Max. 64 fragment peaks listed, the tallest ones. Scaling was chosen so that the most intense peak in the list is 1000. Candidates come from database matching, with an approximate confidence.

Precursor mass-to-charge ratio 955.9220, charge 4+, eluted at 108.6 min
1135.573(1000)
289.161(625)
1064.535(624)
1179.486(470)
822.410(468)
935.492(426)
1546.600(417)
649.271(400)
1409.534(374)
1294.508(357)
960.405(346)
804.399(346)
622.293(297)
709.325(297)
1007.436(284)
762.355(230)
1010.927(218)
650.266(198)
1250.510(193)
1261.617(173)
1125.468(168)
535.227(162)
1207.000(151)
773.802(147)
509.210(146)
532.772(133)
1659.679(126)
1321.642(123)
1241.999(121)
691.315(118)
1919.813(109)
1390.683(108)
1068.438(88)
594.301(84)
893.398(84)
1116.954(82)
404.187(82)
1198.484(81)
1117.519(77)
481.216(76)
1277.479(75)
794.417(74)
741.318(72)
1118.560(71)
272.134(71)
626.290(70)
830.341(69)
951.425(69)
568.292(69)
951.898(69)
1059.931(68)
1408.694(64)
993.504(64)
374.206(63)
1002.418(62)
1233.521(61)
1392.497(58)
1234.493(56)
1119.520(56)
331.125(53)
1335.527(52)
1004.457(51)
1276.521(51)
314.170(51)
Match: AANDHLSILEAWSYNDTPYLHDDGDNMINMDNR
Confidence: 0.99
Other contenders: none in contention
Formula: C162H238N46O58S2
Calculated monoisotopic mass: 3819.6530 Da
Mass error: +1.6 ppm
Explained intensity: 91%
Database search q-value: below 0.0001
Protein match: Glucosyltransferase-SI (gtfC, P13470)
Position in protein: 506-538
Observed mass: 3819.659 Da
Residues the ladder does not order: A1-H5, P18-Y19, G24-D25, N32-R33
Peak assignments:
ion	m/z
y2-NH3+	272.13
y2+	289.16
int LEA	314.17
int NDT	331.13
int PYL	374.21
y3+	404.19
a5+	481.22
b5+	509.21
b10++	532.77
y4+	535.23
b11++	568.29
a6+	594.30
b6+	622.29
int PYLHD	626.29
y5+	649.27
b7-H2O+	691.32
b7+	709.33
int PYLHDD	741.32
y6+	762.36
y13++	773.80
a8+	794.42
b8-H2O+	804.40
b8+	822.41
y14++	830.34
y7+	893.40
b9+	935.49
y16-NH3++	951.90
y16++	960.41
y17-NH3++	1002.42
y8+	1007.44
y17++	1010.93
y18-NH3++	1059.93
b10+	1064.54
y18++	1068.44
y19-NH3++	1116.95
y19++	1125.47
b11+	1135.57
y10+	1179.49
y20-NH3++	1198.48
y20++	1207.00
y21-NH3++	1242.00
y21++	1250.51
y11-NH3+	1277.48
y11+	1294.51
b12+	1321.64
b13-H2O+	1390.68
b13+	1408.69
y12+	1409.53
y13+	1546.60
y14+	1659.68
y16+	1919.81

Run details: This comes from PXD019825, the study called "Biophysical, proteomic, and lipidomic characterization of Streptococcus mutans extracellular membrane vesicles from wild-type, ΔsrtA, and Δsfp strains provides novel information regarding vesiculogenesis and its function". The sample under study is from Streptococcus mutans serotype C. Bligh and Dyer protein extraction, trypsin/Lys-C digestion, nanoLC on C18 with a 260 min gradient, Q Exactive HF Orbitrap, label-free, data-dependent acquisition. Experimental condition: material: cytoplasmic membrane; medium: Terleckyj defined medium; genotype: srtA deletion. The digest was prepared with trypsin. The spectra were recorded on Q Exactive HF.